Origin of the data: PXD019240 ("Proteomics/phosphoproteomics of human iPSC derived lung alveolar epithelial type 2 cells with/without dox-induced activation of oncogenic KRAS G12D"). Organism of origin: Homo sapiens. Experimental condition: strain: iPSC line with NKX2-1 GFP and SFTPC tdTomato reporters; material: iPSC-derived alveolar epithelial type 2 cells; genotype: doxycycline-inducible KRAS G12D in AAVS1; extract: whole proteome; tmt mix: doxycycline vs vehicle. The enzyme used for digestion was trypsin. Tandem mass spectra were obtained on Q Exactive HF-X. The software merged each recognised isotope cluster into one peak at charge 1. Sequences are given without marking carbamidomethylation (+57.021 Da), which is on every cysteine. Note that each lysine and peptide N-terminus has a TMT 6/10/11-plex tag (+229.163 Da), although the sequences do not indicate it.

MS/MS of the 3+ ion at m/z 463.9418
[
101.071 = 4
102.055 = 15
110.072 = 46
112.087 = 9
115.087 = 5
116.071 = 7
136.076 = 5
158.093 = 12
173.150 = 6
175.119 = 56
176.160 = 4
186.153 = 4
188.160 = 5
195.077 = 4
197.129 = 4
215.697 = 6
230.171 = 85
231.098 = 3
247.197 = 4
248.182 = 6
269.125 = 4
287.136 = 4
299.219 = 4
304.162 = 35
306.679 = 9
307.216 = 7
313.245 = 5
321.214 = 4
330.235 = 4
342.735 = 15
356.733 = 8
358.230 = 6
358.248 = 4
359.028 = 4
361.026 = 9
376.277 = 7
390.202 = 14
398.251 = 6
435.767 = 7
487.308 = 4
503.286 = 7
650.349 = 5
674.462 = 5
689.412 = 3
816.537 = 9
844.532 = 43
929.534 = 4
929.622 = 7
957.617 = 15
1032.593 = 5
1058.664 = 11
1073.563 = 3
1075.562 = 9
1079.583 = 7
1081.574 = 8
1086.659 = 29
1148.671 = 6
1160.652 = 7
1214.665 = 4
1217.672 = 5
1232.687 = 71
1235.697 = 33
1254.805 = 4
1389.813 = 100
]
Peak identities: 101.071: imm(Q) | 102.055: imm(E) | 112.087: imm(R-NH3) | 158.093: y1-NH3 | 175.119: y1 | 230.171: tag ion | 287.136: y2-NH3 | 304.162: y2 | 330.235: a1 | 358.230: b1 | 358.248: b2++ | 816.537: a3 | 844.532: b3 | 929.622: a4 | 957.617: b4 | 1032.593: y6 | 1058.664: a5 | 1086.659: b5 | 1389.813: prec
Top hit: QKEIEER
Estimated confidence: almost certain, 98%
Could also be: none found
Mods: only the fixed ones
Molecular formula: C54[13C]8H106N14[15N]2O19
Theoretical neutral mass: 1388.8029 Da
Share of listed intensity explained: 53%
Backbone bonds with an ion: 6 of 6
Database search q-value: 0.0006